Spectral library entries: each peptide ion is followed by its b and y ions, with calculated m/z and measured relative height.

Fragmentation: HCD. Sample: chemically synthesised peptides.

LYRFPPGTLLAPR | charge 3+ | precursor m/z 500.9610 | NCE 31
172.108/1 y3²⁺,
175.119/11 y1,
217.132/3 b3²⁺,
228.650/3 y4²⁺,
272.172/18 y2,
285.192/3 y5²⁺,
290.666/5 b4²⁺,
339.192/27 b5²⁺,
343.209/51 y3,
387.719/5 b6²⁺,
412.753/2 y8²⁺,
416.229/2 b7²⁺,
433.256/9 b3,
456.293/100 y4,
461.279/4 y9²⁺,
466.753/10 b8²⁺,
523.295/3 b9²⁺,
569.377/26 y5,
579.837/1 b10²⁺,
580.324/22 b4,
612.864/8 y11²⁺,
670.425/7 y6,
677.377/5 b5,
694.396/11 y12²⁺,
727.446/16 y7,
774.430/1 b6,
824.499/11 y8,
831.451/15 b7,
932.499/22 b8,
1045.583/9 b9

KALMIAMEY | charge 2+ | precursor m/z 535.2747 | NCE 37
182.081/100 y1,
200.139/4 b2,
311.124/5 y2,
313.223/13 b3,
314.696/1 b6²⁺,
442.164/2 y3,
444.264/24 b4,
557.348/24 b5,
628.385/47 b6,
759.426/16 b7,
888.468/4 b8

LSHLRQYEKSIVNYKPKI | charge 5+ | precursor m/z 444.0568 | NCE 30
132.102/84 y1,
201.123/48 b2,
260.197/26 y2,
324.708/14 y5²⁺,
338.182/10 b3,
357.250/100 y3,
431.263/20 y7²⁺,
485.345/24 y4,
487.805/11 y8²⁺,
514.270/10 b8²⁺,
578.317/87 b9²⁺,
621.833/47 b10²⁺,
627.031/15 y15³⁺,
648.408/27 y5,
762.451/44 y6,
861.519/16 y7

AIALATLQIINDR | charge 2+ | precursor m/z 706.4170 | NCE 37
175.119/34 y1,
185.128/98 b2,
256.166/100 b3,
290.146/7 y2,
369.250/11 b4,
404.189/20 y3,
440.287/2 b5,
517.273/29 y4,
541.334/3 b6,
630.357/31 y5,
654.419/1 b7,
758.416/39 y6,
782.477/1 b8,
871.500/33 y7,
972.547/56 y8,
1043.584/57 y9,
1156.668/14 y10,
1227.706/19 y11

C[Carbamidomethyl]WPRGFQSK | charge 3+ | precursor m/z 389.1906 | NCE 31
147.113/39 y1,
234.145/20 y2,
347.117/2 b2,
410.227/100 y7²⁺,
503.267/12 y8²⁺,
566.293/7 y5,
819.447/4 y7

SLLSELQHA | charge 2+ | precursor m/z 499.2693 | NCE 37
201.123/75 b2,
227.114/100 y2,
314.207/4 b3,
342.669/1 y6²⁺,
355.172/12 y3,
401.239/1 b4,
468.257/16 y4,
530.282/1 b5,
597.299/11 y5,
684.331/48 y6,
797.415/23 y7

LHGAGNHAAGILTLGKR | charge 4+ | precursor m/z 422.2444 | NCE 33
175.119/42 y1,
237.163/13 y4²⁺,
251.150/51 b2,
287.687/15 y5²⁺,
303.214/7 y2,
308.172/6 b3,
344.170/23 b7²⁺,
344.229/9 y6²⁺,
360.235/92 y3,
379.688/10 b8²⁺,
415.207/17 b9²⁺,
436.230/7 b5,
443.718/100 b10²⁺,
464.801/10 y9²⁺,
473.319/78 y4,
500.260/30 b11²⁺,
550.273/13 b6,
574.367/83 y5,
687.451/29 y6,
886.428/9 b10

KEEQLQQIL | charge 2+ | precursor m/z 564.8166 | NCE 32
132.102/32 y1,
245.186/28 y2,
258.145/3 b2,
314.669/12 b5²⁺,
373.245/3 y3,
378.698/33 b6²⁺,
442.727/25 b7²⁺,
499.269/7 b8²⁺,
515.246/44 b4,
628.330/68 b5,
756.389/70 b6,
884.447/100 b7,
997.531/11 b8

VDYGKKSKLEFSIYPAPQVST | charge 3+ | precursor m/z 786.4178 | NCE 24
120.066/6 y1,
207.098/19 y2,
215.103/1 b2,
306.166/4 y3,
531.277/17 y5,
574.819/1 b10²⁺,
648.353/4 b11²⁺,
691.869/3 b12²⁺,
699.367/6 y7,
748.411/14 b13²⁺,
778.409/1 b7,
829.943/37 b14²⁺,
862.430/3 y8,
878.469/3 b15²⁺,
913.988/100 b16²⁺,
962.514/4 b17²⁺,
1026.544/60 b18²⁺,
1062.547/2 y10,
1076.078/28 b19²⁺,
1119.594/3 b20²⁺,
1338.658/3 y12,
1658.879/3 b14

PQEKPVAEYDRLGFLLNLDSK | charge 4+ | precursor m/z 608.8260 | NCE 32
147.113/51 y1,
226.119/31 b2,
234.145/100 y2,
290.658/12 b5²⁺,
340.192/19 b6²⁺,
345.195/5 y6²⁺,
349.172/17 y3,
355.161/17 b3,
375.711/7 b7²⁺,
440.232/9 b8²⁺,
462.256/7 y4,
483.256/15 b4,
495.256/4 b13³⁺,
544.279/10 b14³⁺,
560.324/7 y10²⁺,
576.299/40 y5,
580.309/5 b5,
581.974/6 b15³⁺,
650.683/11 y17³⁺,
657.683/12 b17³⁺,
689.383/26 y6,
695.377/11 b18³⁺,
695.888/8 y12²⁺,
713.870/5 b12²⁺,
733.720/5 b19³⁺,
736.395/7 y19³⁺,
742.381/13 b13²⁺,
777.420/29 y13²⁺,
779.081/10 y20³⁺,
802.467/13 y7,
815.915/28 b14²⁺,
841.941/26 y14²⁺,
872.457/35 b15²⁺,
877.460/39 y15²⁺,
928.999/14 b16²⁺,
975.520/25 y17²⁺,
986.020/7 b17²⁺,
1006.557/8 y9

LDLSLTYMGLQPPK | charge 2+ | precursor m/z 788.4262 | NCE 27
147.113/4 y1,
229.118/17 b2,
244.166/9 y2,
341.218/100 y3,
342.202/8 b3,
429.234/14 b4,
469.277/5 y4,
542.318/4 b5,
582.361/4 y5,
639.382/25 y6,
643.366/5 b6,
674.371/1 y12²⁺,
770.423/29 y7,
933.486/37 y8,
994.491/3 b9,
1034.534/67 y9,
1107.575/4 b10,
1147.618/22 y10,
1234.650/26 y11,
1235.634/12 b11,
1347.734/4 y12,
1462.761/1 y13

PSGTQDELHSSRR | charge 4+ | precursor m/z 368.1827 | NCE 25
175.119/19 y1,
252.481/21 y6³⁺,
321.675/65 y5²⁺,
333.837/13 y8³⁺,
343.161/19 b4,
378.217/62 y6²⁺,
442.738/59 y7²⁺,
471.220/11 b5,
500.252/100 y8²⁺,
564.281/18 y9²⁺,
586.247/13 b6,
614.805/13 y10²⁺,
643.316/19 y11²⁺

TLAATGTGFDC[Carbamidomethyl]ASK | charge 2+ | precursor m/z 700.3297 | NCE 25
147.113/4 y1,
215.139/100 b2,
234.145/9 y2,
286.176/90 b3,
305.182/5 y3,
357.213/37 b4,
443.192/1 y8²⁺,
458.261/17 b5,
465.213/13 y4,
471.703/1 y9²⁺,
515.282/5 b6,
522.227/13 y10²⁺,
557.745/6 y11²⁺,
580.240/12 y5,
593.264/24 y12²⁺,
616.330/4 b7,
649.806/4 y13²⁺,
673.352/1 b8,
727.308/12 y6,
784.329/46 y7,
820.420/2 b9,
885.377/30 y8,
935.447/1 b10,
942.399/97 y9,
1043.446/90 y10,
1095.478/1 b11,
1114.483/55 y11,
1166.515/1 b12,
1185.521/78 y12,
1253.547/1 b13,
1298.604/1 y13

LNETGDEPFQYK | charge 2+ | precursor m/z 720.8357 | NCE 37
147.113/16 y1,
228.134/70 b2,
310.176/32 y2,
357.177/13 b3,
438.235/24 y3,
585.303/15 y4,
664.294/3 y11²⁺,
682.356/100 y5,
759.316/1 b7,
811.398/17 y6,
926.425/8 y7,
983.447/32 y8,
1084.495/25 y9,
1213.537/7 y10,
1327.580/2 y11